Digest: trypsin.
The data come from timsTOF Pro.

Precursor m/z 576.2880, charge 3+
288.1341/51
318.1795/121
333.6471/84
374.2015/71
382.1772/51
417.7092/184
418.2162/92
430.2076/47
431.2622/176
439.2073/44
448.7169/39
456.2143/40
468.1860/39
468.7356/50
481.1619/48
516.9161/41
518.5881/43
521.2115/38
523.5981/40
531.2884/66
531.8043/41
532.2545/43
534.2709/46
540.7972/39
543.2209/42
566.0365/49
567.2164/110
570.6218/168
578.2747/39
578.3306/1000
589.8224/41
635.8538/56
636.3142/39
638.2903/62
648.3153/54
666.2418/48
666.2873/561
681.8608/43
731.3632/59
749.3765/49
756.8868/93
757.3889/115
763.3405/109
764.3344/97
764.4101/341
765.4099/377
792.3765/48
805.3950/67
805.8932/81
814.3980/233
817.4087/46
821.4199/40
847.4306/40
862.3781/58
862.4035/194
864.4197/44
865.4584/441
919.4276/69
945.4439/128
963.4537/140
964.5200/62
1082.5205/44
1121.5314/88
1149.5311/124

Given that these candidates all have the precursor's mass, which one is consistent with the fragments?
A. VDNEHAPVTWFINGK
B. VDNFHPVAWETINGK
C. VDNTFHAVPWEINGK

Answer: A, VDNEHAPVTWFINGK.

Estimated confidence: 99%
Ions assigned: 288.1341 = TW internal, 318.1795 = y3, 333.6471 = b6(2+), 374.2015 = y6-NH3(2+), 382.1772 = b7(2+), 431.2622 = y4, 531.2884 = y9(2+), 534.2709 = VTWF internal, 570.6218 = p-NH3(3+), 578.3306 = y5, 638.2903 = a6, 666.2873 = b6, 756.8868 = y13(2+), 757.3889 = y13(2+) M+1, 763.3405 = b7, 764.4101 = y6, 805.3950 = y14-H2O(2+), 805.8932 = y14-NH3(2+), 814.3980 = y14(2+), 862.4035 = b8, 865.4584 = y7, 945.4439 = b9-H2O, 963.4537 = b9, 964.5200 = y8, 1149.5311 = b10